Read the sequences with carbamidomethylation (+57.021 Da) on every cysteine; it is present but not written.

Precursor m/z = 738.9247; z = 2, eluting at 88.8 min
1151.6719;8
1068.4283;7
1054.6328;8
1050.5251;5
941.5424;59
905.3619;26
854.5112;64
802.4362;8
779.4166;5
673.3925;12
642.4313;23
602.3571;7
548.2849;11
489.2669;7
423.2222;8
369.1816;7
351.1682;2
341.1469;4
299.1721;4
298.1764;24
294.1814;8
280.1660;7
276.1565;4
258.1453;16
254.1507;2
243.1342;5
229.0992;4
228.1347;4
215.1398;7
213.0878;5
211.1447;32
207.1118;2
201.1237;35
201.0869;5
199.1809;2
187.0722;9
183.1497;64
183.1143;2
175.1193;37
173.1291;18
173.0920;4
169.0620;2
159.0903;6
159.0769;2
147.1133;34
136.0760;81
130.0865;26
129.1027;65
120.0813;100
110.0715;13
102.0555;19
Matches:
* (pyro)-QTLPLSPDQLLLR (99%)
Mods: cyclisation to pyroglutamate on the N-terminus; Precursor error: +0.0 ppm; Intensity explained: 26%; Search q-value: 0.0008; Protein match: Phospholipid-transporting ATPase 3 (ALA3, Q9XIE6); Protein's organism: Arabidopsis thaliana; Observed mass: 1475.835 Da; Stretches of unproven order: Q1-T2, P7-D8, Q9-L12
Marked peaks: y7 = 854.5112 | y8 = 941.5424 | y1 = 175.1193 | a3 = 298.1764 | y5 = 642.4313 | y9 = 1054.6328 | b4 = 423.2222 | y10 = 1151.6719 | b2 = 213.0878 | int(PDQ) = 341.1469

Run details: The sample originates from Arabidopsis thaliana. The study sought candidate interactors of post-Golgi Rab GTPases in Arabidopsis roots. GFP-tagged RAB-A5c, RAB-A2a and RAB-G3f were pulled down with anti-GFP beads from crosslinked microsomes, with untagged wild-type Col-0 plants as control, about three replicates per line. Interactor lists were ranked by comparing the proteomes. The sample: strain: Col-0; material: roots; treatment: naphthyl acetic acid; dose: 5 µM; time: 3 days after treatment (17 days growth); medium: 0.3x Murashige and Skoog, 1% sucrose, liquid; extract: anti-GFP co-immunoprecipitation of crosslinked microsomes. Protein cleavage by trypsin. The spectra were recorded on Q Exactive.